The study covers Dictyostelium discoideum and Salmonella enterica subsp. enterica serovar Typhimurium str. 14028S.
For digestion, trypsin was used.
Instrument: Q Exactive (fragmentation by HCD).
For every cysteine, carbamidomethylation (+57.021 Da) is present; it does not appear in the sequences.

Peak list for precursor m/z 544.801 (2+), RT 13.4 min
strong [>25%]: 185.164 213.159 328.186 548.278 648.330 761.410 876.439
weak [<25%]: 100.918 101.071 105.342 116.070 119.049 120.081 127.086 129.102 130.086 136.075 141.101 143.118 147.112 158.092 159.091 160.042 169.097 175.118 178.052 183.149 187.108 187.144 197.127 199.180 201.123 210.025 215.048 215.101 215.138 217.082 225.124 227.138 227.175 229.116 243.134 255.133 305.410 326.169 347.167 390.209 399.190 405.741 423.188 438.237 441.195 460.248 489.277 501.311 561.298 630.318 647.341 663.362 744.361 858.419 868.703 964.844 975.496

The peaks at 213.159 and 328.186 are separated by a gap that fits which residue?
The spacing of 115.027 matches aspartate (D), whose residue mass is 115.027.

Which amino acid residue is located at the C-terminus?
Arginine, R.

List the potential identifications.
  LVDLSTIGDR [99%]

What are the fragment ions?
876.439 (y8), 185.164 (a2), 648.330 (y6), 328.186 (b3), 213.159 (b2), 761.410 (y7), 175.118 (y1), 561.298 (y5), 201.123 (internal LS), 460.248 (y4), 347.167 (y3), 215.138 (internal TI), 158.092 (y1-NH3), 187.144 (internal TI-CO), 187.108 (internal VD-CO), 215.101 (internal VD), 630.318 (y6-H2O), 229.116 (internal DL), 197.127 (internal TI-H2O)

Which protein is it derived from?
Probable polyketide synthase 16 (pks16, Q869W9, Dictyostelium discoideum), residues 1807 to 1816 (shared; other genes: 1).

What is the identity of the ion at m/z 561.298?
m/z 561.298 is labelled y5, which refers to the last 5 residues (TIGDR), charge 1+.

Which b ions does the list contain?
b2 and b3.

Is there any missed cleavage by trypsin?
There are none.